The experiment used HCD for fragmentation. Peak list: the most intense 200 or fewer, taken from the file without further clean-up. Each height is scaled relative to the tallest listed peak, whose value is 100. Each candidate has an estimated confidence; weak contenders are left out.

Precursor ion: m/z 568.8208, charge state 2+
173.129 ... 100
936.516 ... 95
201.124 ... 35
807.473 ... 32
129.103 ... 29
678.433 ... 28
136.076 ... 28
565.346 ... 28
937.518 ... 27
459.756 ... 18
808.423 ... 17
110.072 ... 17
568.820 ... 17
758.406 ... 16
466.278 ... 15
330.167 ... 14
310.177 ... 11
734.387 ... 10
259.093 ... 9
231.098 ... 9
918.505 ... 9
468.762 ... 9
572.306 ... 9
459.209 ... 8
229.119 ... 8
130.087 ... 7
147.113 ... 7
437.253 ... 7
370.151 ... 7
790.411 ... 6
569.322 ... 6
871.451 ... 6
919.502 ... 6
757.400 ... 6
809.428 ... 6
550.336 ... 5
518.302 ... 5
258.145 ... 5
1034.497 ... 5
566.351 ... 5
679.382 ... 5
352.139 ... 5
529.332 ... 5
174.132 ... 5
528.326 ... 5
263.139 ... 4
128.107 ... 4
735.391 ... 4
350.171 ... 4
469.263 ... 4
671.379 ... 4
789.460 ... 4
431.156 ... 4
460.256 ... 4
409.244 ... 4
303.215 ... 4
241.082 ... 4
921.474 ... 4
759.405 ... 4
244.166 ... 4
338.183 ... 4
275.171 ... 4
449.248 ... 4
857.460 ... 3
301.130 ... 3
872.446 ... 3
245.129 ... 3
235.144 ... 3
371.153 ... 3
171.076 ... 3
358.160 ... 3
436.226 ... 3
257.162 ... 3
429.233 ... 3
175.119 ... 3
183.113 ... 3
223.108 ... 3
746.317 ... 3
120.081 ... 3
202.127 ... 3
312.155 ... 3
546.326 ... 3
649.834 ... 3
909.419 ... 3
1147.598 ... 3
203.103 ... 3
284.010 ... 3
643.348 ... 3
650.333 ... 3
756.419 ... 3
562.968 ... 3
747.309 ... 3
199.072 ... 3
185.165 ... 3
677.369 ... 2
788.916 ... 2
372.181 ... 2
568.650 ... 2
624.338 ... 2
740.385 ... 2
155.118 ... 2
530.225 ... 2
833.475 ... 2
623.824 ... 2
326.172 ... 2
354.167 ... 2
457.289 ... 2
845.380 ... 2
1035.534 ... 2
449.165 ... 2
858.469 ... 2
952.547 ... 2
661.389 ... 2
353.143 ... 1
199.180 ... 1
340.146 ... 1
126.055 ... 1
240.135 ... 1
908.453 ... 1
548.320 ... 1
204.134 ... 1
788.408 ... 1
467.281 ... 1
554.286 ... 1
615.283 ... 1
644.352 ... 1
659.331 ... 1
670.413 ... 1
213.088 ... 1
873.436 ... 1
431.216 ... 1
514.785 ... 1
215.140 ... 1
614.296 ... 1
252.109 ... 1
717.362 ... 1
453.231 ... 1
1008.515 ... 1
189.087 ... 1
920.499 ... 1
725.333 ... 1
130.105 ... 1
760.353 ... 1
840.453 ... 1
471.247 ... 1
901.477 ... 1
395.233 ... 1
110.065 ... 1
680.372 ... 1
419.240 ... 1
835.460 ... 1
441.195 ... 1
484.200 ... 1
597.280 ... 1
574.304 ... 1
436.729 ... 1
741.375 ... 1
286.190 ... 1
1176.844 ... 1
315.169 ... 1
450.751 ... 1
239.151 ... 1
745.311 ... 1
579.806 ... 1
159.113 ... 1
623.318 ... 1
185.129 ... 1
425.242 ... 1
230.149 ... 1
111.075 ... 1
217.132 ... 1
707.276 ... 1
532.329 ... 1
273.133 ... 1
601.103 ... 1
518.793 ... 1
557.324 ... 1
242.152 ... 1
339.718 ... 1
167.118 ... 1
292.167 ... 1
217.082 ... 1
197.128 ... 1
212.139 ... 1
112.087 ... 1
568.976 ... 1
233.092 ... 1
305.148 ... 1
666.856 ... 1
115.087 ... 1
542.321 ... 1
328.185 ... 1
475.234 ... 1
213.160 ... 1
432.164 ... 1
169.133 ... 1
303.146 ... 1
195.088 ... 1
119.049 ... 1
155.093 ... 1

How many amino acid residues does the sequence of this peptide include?
Residue count: 9.

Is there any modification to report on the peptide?
No, nothing to report.

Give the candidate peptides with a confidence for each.
1) TVEEIVYRK (confidence 0.99)

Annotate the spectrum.
173.129 -> a2, 936.516 -> y7, 201.124 -> b2, 807.473 -> y6, 129.103 -> y1-18, 678.433 -> y5, 136.076 -> immonium Y, 565.346 -> y4, 937.518 -> y7 13C, 459.756 -> y7-18(2+), 568.820 -> precursor(2+), 466.278 -> y3, 330.167 -> b3, 259.093 -> EE internal, 231.098 -> EE-28 internal, 918.505 -> y7-18, 468.762 -> y7(2+), 459.209 -> b4, 229.119 -> VE internal, 130.087 -> y1-17, 147.113 -> y1, 569.322 -> precursor(2+) 13C, 919.502 -> y7-18 13C, 566.351 -> y4 13C, 174.132 -> a2 13C, 263.139 -> VY internal, 469.263 -> y7(2+) 13C, 789.460 -> y6-18, 460.256 -> y7-18(2+) 13C, 303.215 -> y2, 241.082 -> EE-18 internal, 449.248 -> y3-17, 235.144 -> VY-28 internal, 358.160 -> VEE internal, 183.113 -> b2-18, 202.127 -> b2 13C, 312.155 -> b3-18, 185.165 -> IV-28 internal, 548.320 -> y4-17, 467.281 -> y3 13C, 554.286 -> b5-18, 431.216 -> a4, 920.499 -> y7-18 13C2, 130.105 -> y1-18 13C, 471.247 -> VEEI internal, 395.233 -> y6-18(2+), 419.240 -> VYR internal, 441.195 -> b4-18, 286.190 -> y2-17, 339.718 -> y5(2+), 112.087 -> immonium R-17, 213.160 -> IV internal
Probably co-isolated: KTEVVIYHGMSALQK [z=3] - 230.149 -> b2, 275.171 -> y2, 546.326 -> y5, 670.413 -> b6, 677.369 -> y6, 734.387 -> y7, 833.475 -> b7, 871.451 -> y8, 1147.598 -> y10